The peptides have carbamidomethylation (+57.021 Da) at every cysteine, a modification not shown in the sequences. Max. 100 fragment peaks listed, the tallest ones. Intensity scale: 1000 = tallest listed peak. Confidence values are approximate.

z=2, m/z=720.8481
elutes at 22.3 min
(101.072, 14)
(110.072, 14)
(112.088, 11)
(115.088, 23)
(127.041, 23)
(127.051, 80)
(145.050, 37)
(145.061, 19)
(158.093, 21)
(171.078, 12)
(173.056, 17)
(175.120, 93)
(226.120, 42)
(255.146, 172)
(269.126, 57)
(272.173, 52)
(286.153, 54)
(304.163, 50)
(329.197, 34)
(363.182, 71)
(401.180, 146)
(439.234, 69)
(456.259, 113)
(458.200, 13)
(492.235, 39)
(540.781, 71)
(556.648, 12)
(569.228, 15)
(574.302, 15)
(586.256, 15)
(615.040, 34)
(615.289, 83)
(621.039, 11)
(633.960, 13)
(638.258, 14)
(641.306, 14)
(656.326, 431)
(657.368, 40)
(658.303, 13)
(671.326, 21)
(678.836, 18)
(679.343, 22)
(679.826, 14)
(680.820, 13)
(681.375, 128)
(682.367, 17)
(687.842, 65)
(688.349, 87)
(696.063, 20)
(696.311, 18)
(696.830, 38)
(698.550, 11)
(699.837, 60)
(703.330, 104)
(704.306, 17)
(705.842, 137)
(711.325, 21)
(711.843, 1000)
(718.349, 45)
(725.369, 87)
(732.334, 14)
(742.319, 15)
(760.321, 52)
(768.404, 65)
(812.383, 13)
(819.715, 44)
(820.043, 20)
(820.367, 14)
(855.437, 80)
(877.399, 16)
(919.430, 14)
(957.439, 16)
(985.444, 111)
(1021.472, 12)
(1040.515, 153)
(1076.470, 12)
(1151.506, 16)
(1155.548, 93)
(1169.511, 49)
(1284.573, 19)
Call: ERDGQSSPQPSPR
ID confidence: secure, 99%
Formula: C57H93N21O23; Calculated mass: 1439.6753 Da; Mass error: +4.4 ppm; Cleavages seen: 10 of 12; From protein: F-actin-uncapping protein LRRC16A (CARMIL1, Q5VZK9); Position in protein: 1309-1321; Order taken from the database: P8-Q9, P10-S11
Explained peaks:
m/z 175.120: y1
m/z 272.173: y2
m/z 456.259: y4
m/z 681.375: y6
m/z 768.404: y7
m/z 855.437: y8
m/z 1040.515: y10
m/z 1155.548: y11
m/z 656.326: y12++
m/z 286.153: b2
m/z 401.180: b3
m/z 458.200: b4
m/z 586.256: b5
m/z 760.321: b7
m/z 985.444: b9
m/z 1169.511: b11
m/z 158.093: y1-NH3
m/z 255.146: y2-NH3
m/z 439.234: y4-NH3
m/z 269.126: b2-NH3
m/z 569.228: b5-NH3
m/z 742.319: b7-H2O
m/z 1151.506: b11-H2O
m/z 732.334: a7
m/z 957.439: a9
m/z 711.843: p-H2O++
m/z 145.061: int DG-CO
m/z 173.056: int DG
m/z 226.120: int PQ
m/z 101.072: imm. Q
m/z 112.088: imm. R-NH3

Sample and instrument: The biological material was derived from Homo sapiens. Recorded for this sample: material: colorectal tissue, microdissected cells (FFPE); clinical group: adenoma. Protease used: trypsin. Fragmentation by HCD.